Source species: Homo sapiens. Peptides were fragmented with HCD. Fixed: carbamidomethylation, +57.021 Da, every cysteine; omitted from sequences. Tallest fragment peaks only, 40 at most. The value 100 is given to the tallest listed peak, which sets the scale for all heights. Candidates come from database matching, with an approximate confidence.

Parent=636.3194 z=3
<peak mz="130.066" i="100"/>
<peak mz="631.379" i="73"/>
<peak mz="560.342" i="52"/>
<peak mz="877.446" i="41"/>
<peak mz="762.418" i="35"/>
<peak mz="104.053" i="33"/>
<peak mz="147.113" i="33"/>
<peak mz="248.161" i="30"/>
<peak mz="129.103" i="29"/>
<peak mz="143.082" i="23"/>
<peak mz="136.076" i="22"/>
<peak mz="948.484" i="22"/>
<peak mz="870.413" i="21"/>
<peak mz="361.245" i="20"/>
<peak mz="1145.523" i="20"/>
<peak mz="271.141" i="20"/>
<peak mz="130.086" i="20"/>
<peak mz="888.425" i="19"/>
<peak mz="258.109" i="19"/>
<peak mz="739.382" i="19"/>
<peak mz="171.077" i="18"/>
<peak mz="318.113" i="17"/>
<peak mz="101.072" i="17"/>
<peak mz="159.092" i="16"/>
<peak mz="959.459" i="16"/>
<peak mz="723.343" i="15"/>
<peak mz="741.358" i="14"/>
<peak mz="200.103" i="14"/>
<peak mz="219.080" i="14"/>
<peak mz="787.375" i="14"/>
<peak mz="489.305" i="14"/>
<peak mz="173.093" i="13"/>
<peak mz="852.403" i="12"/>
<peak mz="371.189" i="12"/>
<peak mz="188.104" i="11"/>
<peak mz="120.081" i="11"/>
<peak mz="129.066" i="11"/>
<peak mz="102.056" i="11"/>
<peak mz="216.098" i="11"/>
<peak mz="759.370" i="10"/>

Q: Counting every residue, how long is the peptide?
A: Length: 17 residues.

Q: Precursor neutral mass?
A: The calculation (m/z − 1.00728) × 3 returns 1905.936 Da.

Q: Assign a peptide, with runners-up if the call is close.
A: EDLRSWTAADMAAQITK - very strong, 99%

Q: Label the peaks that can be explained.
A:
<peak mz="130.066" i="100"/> [n/a]
<peak mz="631.379" i="73"/> [y6]
<peak mz="560.342" i="52"/> [y5]
<peak mz="877.446" i="41"/> [y8]
<peak mz="762.418" i="35"/> [y7]
<peak mz="104.053" i="33"/> [immonium M]
<peak mz="147.113" i="33"/> [y1]
<peak mz="248.161" i="30"/> [y2]
<peak mz="129.103" i="29"/> [y1-H2O]
<peak mz="143.082" i="23"/> [int AA]
<peak mz="136.076" i="22"/> [n/a]
<peak mz="948.484" i="22"/> [y9]
<peak mz="870.413" i="21"/> [b7-H2O]
<peak mz="361.245" i="20"/> [y3]
<peak mz="1145.523" i="20"/> [b10]
<peak mz="271.141" i="20"/> [int AAQ]
<peak mz="130.086" i="20"/> [y1-NH3]
<peak mz="888.425" i="19"/> [b7]
<peak mz="258.109" i="19"/> [int AAD]
<peak mz="739.382" i="19"/> [n/a]
<peak mz="171.077" i="18"/> [n/a]
<peak mz="318.113" i="17"/> [int ADM]
<peak mz="101.072" i="17"/> [immonium Q]
<peak mz="159.092" i="16"/> [immonium W]
<peak mz="959.459" i="16"/> [b8]
<peak mz="723.343" i="15"/> [n/a]
<peak mz="741.358" i="14"/> [n/a]
<peak mz="200.103" i="14"/> [int AQ]
<peak mz="219.080" i="14"/> [n/a]
<peak mz="787.375" i="14"/> [b6]
<peak mz="489.305" i="14"/> [y4]
<peak mz="173.093" i="13"/> [int TA]
<peak mz="852.403" i="12"/> [n/a]
<peak mz="371.189" i="12"/> [n/a]
<peak mz="188.104" i="11"/> [n/a]
<peak mz="120.081" i="11"/> [n/a]
<peak mz="129.066" i="11"/> [n/a]
<peak mz="102.056" i="11"/> [a1]
<peak mz="216.098" i="11"/> [n/a]
<peak mz="759.370" i="10"/> [n/a]